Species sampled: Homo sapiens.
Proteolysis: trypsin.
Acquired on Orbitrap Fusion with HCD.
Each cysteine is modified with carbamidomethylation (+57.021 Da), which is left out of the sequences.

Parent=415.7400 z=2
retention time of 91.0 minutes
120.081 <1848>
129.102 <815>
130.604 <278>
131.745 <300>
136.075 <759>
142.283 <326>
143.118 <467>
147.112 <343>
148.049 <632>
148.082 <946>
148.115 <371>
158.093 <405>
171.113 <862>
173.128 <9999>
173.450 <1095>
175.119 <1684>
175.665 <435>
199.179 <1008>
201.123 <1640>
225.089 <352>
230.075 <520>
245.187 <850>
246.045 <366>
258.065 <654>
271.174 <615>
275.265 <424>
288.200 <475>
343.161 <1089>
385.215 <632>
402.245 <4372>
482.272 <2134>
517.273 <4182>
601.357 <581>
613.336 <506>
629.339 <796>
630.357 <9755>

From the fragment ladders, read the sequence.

The 2+ precursor ion, m/z 415.7400, has neutral mass 829.465 Da.

y ions, from the C-terminus, starting at water plus a proton (19.018):
y1 175.119: +156.101 = R
y2 288.200: +113.081 = L/I
y3 402.245: +114.045 = N
y4 517.273: +115.028 = D
y5 630.357: +113.084 = L/I
Last y ion to MH+: 200.12 = possibly L/I + S, or T + V (order not shown)

Together the steps give [200.12]LDNLR, with each open stretch written as its mass. Each L may be isoleucine.

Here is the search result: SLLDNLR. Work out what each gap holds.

SL weighs 200.116, for the gap of 200.12.
Whole peptide: calculated 829.466 Da, measured 829.465.

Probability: 0.95
Fragment annotation: y(1)-NH3+ 158.093, a(2)+ 173.128, y(1)+ 175.119, b(2)+ 201.123, internal-DN 230.075, y(2)-NH3+ 271.174, y(2)+ 288.200, internal-LDN 343.161, y(3)-NH3+ 385.215, y(3)+ 402.245, y(4)+ 517.273, y(5)-NH3+ 613.336, y(5)+ 630.357